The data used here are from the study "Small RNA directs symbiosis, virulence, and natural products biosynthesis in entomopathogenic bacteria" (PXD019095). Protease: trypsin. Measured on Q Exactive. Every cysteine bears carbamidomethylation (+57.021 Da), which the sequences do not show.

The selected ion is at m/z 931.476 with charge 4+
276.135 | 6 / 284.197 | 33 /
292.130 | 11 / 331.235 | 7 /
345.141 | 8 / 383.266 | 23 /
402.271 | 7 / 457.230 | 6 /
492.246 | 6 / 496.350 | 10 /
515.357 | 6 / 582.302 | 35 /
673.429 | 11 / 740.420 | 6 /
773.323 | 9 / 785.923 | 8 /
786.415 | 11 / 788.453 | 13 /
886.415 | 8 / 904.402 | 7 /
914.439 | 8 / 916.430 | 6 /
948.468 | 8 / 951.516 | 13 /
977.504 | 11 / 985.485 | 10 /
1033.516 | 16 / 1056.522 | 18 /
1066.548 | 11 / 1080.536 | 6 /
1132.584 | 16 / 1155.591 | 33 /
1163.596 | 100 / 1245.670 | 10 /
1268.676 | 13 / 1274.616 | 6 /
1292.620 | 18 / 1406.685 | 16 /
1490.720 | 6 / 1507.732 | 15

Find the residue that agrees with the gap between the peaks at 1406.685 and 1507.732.
Here the gap is 101.047, a match for threonine (T) with its residue mass of 101.048.

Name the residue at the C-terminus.
Lysine, K.

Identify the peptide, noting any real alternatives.
* AVIVLDESDNVIYSQLVDEITNEPDYDSALAALK (confidence 0.90)

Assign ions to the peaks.
  284.197 b3
  331.235 y3
  345.141 TNE internal
  383.266 b4
  402.271 y4
  457.230 VLDE internal
  492.246 IYSQ internal
  496.350 b5
  515.357 y5
  582.302 y11(2+)
  673.429 y7
  740.420 b7
  788.453 y8
  951.516 y9
  1056.522 b10
  1066.548 y10
  1155.591 b11
  1163.596 y11
  1268.676 b12
  1406.685 y13
  1507.732 y14

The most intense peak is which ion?
m/z 1163.596 = y11; the last 11 residues (PDYDSALAALK), charge 1+.

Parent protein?
Thiol peroxidase (tpx, A0A6L9JIW6), residues 134 to 167.

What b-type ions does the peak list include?
b3, b4, b5, b7, b10, b11 and b12.